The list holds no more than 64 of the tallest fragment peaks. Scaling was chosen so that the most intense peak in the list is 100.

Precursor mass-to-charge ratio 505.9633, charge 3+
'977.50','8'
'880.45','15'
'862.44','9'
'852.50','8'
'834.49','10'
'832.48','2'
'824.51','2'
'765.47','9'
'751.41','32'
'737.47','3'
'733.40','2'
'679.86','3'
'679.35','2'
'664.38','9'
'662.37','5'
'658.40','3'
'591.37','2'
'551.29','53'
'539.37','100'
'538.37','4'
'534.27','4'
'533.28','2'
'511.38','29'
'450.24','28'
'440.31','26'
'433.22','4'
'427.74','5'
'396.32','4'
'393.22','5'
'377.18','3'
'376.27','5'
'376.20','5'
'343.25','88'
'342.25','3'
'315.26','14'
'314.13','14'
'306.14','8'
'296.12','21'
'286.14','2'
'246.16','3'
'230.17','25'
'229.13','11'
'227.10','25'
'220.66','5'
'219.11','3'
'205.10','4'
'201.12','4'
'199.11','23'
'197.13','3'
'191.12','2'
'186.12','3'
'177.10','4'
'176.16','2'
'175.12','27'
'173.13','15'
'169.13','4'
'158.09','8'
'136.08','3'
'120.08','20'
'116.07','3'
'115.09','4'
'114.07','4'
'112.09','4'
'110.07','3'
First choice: [+229.1629]-LPVPESITGFAR (prob. 0.99)
Formula: C67[13C]4H115N16[15N]O19
Calculated monoisotopic mass: 1514.8660 Da
Error: +1.4 ppm
Intensity explained: 91%
Bond coverage: 11 of 11
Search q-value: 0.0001
Protein match: CDGSH iron-sulfur domain-containing protein 2 (CISD2, Q8N5K1)
Protein positions: 21-32
Taxon: Homo sapiens
Precursor neutral mass: 1514.868 Da
Order taken from the database: none
Annotated peaks: 175.12 -> y1, 246.16 -> y2, 393.22 -> y3, 450.24 -> y4, 551.29 -> y5, 664.38 -> y6, 751.41 -> y7, 880.45 -> y8, 977.50 -> y9, 343.25 -> b1, 440.31 -> b2, 539.37 -> b3, 765.47 -> b5, 852.50 -> b6, 158.09 -> y1-NH3, 229.13 -> y2-NH3, 376.20 -> y3-NH3, 433.22 -> y4-NH3, 533.28 -> y5-H2O, 534.27 -> y5-NH3, 733.40 -> y7-H2O, 862.44 -> y8-H2O, 834.49 -> b6-H2O, 315.26 -> a1, 511.38 -> a3, 737.47 -> a5, 824.51 -> a6, 169.13 -> internal PV-CO, 173.13 -> internal SI-CO, 177.10 -> internal GF-CO, 191.12 -> internal FA-CO, 197.13 -> internal PV, 199.11 -> internal PE-CO, 201.12 -> internal SI, 205.10 -> internal GF, 219.11 -> internal FA, 227.10 -> internal PE, 296.12 -> internal PES-H2O, 306.14 -> internal TGF, 314.13 -> internal PES, 377.18 -> internal TGFA, 112.09 -> immonium R-NH3, 120.08 -> immonium F, 230.17 -> whole tag

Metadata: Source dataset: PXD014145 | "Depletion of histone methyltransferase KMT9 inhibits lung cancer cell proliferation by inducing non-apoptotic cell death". This sample is of Homo sapiens origin. Experimental condition: strain: A549; material: cells; time: 3 days after transfection; medium: DMEM with 10% fetal calf serum; mixed conditions: siControl and siKMT9alpha knock-down, 4 replicates each. Protease: trypsin. The fragmentation method was HCD, and the measurements were made on Q Exactive.